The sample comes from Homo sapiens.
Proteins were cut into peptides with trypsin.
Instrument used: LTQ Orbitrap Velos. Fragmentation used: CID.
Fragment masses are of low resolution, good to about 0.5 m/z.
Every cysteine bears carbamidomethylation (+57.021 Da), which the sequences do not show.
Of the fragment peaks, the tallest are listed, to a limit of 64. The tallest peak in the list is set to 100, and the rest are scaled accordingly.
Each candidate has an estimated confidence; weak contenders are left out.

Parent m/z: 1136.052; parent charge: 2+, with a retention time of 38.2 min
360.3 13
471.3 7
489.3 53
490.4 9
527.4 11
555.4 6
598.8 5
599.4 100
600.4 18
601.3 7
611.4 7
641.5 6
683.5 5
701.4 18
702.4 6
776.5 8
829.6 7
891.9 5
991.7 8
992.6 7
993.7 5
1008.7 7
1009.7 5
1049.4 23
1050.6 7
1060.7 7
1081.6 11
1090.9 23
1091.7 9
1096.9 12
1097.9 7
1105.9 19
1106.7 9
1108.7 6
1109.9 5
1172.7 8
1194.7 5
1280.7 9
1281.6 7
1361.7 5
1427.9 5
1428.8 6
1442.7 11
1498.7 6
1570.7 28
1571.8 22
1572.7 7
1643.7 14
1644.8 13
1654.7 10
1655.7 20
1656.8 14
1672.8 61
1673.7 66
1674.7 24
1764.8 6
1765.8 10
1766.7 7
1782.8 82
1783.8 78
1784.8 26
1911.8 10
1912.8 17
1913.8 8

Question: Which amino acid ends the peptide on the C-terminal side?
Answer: Arginine, i.e. R.

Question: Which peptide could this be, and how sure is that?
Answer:
#1 IRITDNMFCAGYKPDEGKR | 0.99

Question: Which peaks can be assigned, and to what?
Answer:
- 599.4: b5
- 1782.8: b15
- 1783.8: b15 isotope
- 1673.7: y14 isotope
- 1672.8: y14
- 489.3: y4
- 1570.7: b13
- 1049.4: y9 or b18++
- 1571.8: b13 isotope
- 1655.7: y14-NH3
- 701.4: y6
- 600.4: b5 isotope
- 1656.8: y14-NH3 isotope
- 360.3: y3
- 1442.7: b12
- 1911.8: b16
- 1765.8: b15-NH3
- 1654.7: y14-H2O
- 1280.7: y11
- 490.4: y4 isotope
- 991.7: b8
- 471.3: y4-H2O
- 1766.7: b15-NH3 isotope
- 1281.6: y11 isotope
- 829.6: y7
- 1764.8: b15-H2O
- 702.4: y6 isotope
- 891.9: b15++
- 683.5: y6-H2O
- 1194.7: a10
- 1427.9: y12